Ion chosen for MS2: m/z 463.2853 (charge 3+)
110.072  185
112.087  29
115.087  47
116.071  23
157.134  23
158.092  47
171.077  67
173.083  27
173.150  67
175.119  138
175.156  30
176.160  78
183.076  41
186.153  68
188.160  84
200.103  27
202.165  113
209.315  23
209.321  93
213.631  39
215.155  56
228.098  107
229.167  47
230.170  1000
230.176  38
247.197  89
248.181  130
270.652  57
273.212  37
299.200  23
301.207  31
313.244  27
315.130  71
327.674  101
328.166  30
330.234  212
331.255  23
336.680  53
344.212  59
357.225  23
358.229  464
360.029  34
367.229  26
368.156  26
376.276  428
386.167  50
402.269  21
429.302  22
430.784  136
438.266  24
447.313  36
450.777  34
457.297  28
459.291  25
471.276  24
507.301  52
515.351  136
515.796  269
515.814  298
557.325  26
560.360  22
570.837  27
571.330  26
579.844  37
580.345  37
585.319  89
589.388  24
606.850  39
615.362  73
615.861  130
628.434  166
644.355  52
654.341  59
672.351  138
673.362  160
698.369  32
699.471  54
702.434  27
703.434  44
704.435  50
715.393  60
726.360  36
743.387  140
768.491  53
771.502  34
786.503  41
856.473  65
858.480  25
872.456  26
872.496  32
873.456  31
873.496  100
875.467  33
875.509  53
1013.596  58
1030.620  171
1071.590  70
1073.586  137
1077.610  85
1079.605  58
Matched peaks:
| m/z | ion |
|---|---|
| 112.087 | Imm-R-NH3 |
| 230.170 | tag ion |
| 315.130 | int(P[Oxidation]NS) |
| 330.234 | a1 |
| 344.212 | y7^3+ |
| 358.229 | b1 |
| 376.276 | y1 |
| 386.167 | int(P[Oxidation]NSA) |
| 402.269 | y5^2+ |
| 450.777 | y6-NH3^2+ |
| 459.291 | y6^2+ |
| 471.276 | b2 |
| 507.301 | y7-NH3^2+ |
| 515.351 | y2-NH3 |
| 515.814 | y7^2+ |
| 557.325 | a3 |
| 585.319 | b3 |
| 628.434 | y3-NH3 |
| 644.355 | a4 |
| 654.341 | b4-H2O |
| 672.351 | b4 |
| 699.471 | y4-NH3 |
| 715.393 | a5 |
| 726.360 | b5-NH3 |
| 743.387 | b5 |
| 786.503 | y5-NH3 |
| 856.473 | b6 |
| 1013.596 | y7-NH3 |
| 1030.620 | y7 |
Leading candidate: [TMT6plex]-QP[Oxidation]NSAIRK[TMT6plex] (probable)
PTMs: a TMT 6/10/11-plex tag on the N-terminus, oxidation on P2 and a TMT 6/10/11-plex tag on K8
Monoisotopic mass: 1386.8349 Da
Backbone bonds with an ion: 7 of 7
Protein match: Small ribosomal subunit protein uS12 (RPS23, P62266)
Position in protein: 61-68
Precursor neutral mass: 1386.834 Da
Residues whose order the peaks leave open: none

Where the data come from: The sample material stems from Homo sapiens. Sample conditions: run type: fraction series; material: cells; fraction: 6. Proteolysis was carried out with trypsin. Acquired on Q Exactive HF with HCD.